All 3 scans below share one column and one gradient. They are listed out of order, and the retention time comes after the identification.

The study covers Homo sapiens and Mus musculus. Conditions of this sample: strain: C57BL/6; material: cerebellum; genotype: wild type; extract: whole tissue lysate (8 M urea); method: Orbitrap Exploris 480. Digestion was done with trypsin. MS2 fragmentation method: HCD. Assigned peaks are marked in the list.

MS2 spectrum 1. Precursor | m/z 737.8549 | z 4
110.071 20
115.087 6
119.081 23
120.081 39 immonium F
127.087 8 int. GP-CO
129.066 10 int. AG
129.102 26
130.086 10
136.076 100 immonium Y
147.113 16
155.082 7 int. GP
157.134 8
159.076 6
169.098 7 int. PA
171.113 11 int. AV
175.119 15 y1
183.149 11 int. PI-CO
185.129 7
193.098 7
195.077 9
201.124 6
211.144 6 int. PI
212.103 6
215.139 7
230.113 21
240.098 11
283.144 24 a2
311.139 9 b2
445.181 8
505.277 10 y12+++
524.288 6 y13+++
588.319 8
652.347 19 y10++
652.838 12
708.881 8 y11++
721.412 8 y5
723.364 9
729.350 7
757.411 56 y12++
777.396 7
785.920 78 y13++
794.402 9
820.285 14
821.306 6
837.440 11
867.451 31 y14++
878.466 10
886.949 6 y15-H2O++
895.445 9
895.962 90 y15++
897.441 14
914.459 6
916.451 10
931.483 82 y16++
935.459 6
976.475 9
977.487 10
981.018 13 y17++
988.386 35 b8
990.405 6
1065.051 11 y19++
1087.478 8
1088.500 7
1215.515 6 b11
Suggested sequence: YFYDQCPAVAGYGPIEQLPDYNRIR
Match probability: 99%
Other candidates: none found
RT: 67.5 min

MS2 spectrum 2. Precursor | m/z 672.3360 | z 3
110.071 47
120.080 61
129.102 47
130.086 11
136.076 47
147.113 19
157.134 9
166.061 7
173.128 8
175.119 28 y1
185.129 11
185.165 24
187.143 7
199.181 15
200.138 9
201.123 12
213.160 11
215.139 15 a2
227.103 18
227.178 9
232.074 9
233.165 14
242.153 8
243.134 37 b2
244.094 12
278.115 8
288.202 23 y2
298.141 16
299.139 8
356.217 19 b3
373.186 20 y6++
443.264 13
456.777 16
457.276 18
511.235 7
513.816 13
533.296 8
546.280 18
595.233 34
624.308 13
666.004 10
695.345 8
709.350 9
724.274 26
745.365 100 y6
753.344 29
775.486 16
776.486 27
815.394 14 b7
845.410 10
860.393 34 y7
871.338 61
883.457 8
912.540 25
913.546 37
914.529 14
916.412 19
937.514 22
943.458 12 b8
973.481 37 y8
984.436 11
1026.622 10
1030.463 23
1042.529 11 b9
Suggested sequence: IELLCQDQVLDPNMDLR
Match probability: 99%
Other candidates: none found
RT: 70.2 min

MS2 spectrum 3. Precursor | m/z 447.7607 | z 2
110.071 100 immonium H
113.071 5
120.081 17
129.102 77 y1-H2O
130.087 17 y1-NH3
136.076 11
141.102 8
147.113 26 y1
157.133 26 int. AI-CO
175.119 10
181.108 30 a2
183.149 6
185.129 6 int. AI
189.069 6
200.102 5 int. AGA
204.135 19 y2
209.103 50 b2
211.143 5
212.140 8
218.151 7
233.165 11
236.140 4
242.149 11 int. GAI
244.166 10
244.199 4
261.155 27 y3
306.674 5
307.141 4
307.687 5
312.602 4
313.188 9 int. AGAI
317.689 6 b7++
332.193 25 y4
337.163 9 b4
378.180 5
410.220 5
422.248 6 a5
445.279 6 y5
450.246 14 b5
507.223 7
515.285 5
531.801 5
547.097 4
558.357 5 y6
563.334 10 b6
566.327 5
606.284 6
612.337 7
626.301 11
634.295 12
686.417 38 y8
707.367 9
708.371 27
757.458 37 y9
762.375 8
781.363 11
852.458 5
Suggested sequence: HAGAIIAGGK
Match probability: 99%
Other candidates: none found
RT: 18.2 min